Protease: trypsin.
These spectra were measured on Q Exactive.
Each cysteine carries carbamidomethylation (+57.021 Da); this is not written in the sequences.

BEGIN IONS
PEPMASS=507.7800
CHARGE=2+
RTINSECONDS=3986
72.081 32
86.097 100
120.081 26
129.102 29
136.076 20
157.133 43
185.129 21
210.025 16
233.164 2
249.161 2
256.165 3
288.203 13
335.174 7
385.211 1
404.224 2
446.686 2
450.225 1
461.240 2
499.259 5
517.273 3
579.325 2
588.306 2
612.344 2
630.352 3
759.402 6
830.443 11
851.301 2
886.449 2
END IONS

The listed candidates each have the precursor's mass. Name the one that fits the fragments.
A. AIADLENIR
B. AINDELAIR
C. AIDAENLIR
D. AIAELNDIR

D, which is AIAELNDIR. For the b and y ions, the match counts are 5 for A, 3 for B, 3 for C and 9 for D.

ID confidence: 99%
Peaks accounted for:
| m/z | ion |
|---|---|
| 288.203 | y2 |
| 517.273 | y4 |
| 630.352 | y5 |
| 759.402 | y6 |
| 830.443 | y7 |
| 185.129 | b2 |
| 256.165 | b3 |
| 385.211 | b4 |
| 612.344 | b6 |
| 499.259 | y4-H2O |
| 157.133 | a2 |
| 86.097 | imm L/I |